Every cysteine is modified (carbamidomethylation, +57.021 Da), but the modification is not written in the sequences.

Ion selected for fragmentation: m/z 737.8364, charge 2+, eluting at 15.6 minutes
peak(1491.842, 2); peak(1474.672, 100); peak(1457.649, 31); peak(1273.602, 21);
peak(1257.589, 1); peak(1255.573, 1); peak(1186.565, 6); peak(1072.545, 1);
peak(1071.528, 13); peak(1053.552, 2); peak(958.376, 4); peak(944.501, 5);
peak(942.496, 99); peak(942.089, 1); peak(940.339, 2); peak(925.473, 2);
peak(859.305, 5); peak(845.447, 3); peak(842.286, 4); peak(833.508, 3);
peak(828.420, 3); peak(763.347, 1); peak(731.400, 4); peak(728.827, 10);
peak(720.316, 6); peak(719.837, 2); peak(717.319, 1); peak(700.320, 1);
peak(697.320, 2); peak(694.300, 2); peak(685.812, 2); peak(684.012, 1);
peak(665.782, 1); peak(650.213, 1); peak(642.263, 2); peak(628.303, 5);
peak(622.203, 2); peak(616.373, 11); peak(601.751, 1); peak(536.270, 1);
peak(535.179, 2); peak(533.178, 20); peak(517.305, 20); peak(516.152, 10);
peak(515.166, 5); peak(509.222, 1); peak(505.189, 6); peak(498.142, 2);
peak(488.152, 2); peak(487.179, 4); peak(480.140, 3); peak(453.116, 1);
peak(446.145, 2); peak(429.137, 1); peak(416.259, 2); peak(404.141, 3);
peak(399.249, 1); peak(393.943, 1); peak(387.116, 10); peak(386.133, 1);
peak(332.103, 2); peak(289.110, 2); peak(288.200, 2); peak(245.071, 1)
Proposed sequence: SNSDEPNDVTQLR (near certain, 99%)
Modifications: none; Molecular formula: C58H95N19O26; Monoisotopic mass: 1473.6696 Da; Intensity explained: 80%; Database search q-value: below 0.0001; Protein match: CAP-Gly domain-containing protein (PDIGIT_LOCUS2233, A0A9W4U6B8); Residues: 359-371; Protein's organism: Periconia digitata; Observed mass: 1473.658 Da; Order not fixed by the main ion series: S1-N2, L12-R13
Peaks accounted for: y2 at 288.200 | b3 at 289.110 | b4-H2O at 386.133 | b4-NH3 at 387.116 | b4 at 404.141 | y3 at 416.259 | a5 at 505.189 | b5-H2O at 515.166 | b5-NH3 at 516.152 | y4 at 517.305 | b5 at 533.178 | y9²⁺ at 536.270 | y5 at 616.373 | y11-H2O²⁺ at 628.303 | y12-NH3²⁺ at 685.812 | precursor-H2O²⁺ at 728.827 | y6 at 731.400 | y7-NH3 at 828.420 | b8-NH3 at 842.286 | y7 at 845.447 | b8 at 859.305 | y8-NH3 at 925.473 | y8 at 942.496 | b9 at 958.376 | y9-H2O at 1053.552 | y9 at 1071.528 | y10 at 1186.565 | y11-H2O at 1255.573 | y11 at 1273.602 | precursor at 1474.672

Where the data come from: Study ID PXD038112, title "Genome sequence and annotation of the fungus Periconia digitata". The sample was prepared from Periconia digitata. Sample conditions: strain: Y3 (CNCM I-4278); material: mycelium. The digest was prepared with trypsin. Instrument of acquisition: timsTOF Pro.